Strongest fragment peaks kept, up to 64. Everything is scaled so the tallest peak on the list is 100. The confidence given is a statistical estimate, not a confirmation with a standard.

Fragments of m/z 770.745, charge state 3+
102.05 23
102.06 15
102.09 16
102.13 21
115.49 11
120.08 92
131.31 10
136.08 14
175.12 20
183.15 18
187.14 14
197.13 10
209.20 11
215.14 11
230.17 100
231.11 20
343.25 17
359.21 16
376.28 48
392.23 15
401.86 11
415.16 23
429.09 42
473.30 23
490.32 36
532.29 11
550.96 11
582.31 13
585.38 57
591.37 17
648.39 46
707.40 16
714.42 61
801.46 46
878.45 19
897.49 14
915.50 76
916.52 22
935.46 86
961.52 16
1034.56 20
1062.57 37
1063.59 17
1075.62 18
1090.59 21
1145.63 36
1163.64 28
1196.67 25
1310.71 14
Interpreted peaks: y1 376.28, y2 490.32, y3 591.37, y4 648.39, y7 935.46, b1 359.21, b3 585.38, b4 714.42, b5 801.46, b6 915.50, b7 1062.57, y2-17 473.30, b6-18 897.49, internal-TL-28 187.14, internal-TL-18 197.13, internal-TL 215.14, imm(E) 102.05, imm(F) 120.08, cleaved tag 230.17
Possible sequences:
* [+229.1629]-ELLESNFTLVGDDGTNK[+229.1629] 0.99
Modified residues: a TMT 6/10/11-plex tag on the N-terminus and a TMT 6/10/11-plex tag on K17 | Calculated monoisotopic mass: 2309.2157 Da | Share of listed intensity explained: 60% | Backbone bonds with an ion: 11 of 16 | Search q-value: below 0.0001 | Protein match: PAT complex subunit CCDC47 (Ccdc47, Q5U2X6) | Location: 173-189 | Species: Rattus norvegicus | Precursor neutral mass: 2309.213 Da | Order not fixed by the main ion series: T8-V10, G11-D13

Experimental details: Origin (species): Rattus norvegicus. The digest was prepared with trypsin. The instrument was LTQ Orbitrap Elite.